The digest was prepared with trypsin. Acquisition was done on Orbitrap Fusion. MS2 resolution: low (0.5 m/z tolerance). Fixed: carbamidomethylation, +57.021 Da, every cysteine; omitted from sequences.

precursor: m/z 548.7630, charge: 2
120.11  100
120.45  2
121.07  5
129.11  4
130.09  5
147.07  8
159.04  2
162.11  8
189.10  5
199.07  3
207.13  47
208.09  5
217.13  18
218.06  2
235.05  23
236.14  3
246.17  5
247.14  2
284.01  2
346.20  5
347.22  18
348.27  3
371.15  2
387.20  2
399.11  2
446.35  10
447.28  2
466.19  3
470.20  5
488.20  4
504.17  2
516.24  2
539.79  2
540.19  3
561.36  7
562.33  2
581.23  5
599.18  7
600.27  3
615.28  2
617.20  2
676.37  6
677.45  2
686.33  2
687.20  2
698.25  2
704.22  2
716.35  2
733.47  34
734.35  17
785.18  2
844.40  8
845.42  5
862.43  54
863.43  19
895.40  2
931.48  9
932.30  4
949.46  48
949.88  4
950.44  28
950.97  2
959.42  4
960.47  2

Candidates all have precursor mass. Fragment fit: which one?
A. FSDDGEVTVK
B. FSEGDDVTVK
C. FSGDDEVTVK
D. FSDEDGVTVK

B - FSEGDDVTVK.

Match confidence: near certain, 99%
Fragment matches:
147.07  y1
246.17  y2
347.22  y3
446.35  y4
561.36  y5
676.37  y6
733.47  y7
862.43  y8
949.46  y9
235.05  b2
950.44  b9
129.11  y1-H2O
130.09  y1-NH3
844.40  y8-H2O
931.48  y9-H2O
217.13  b2-H2O
346.20  b3-H2O
207.13  a2
539.79  precursor-H2O++
447.28  y4 isotope
562.33  y5 isotope
677.45  y6 isotope
734.35  y7 isotope
863.43  y8 isotope
932.30  y9-H2O isotope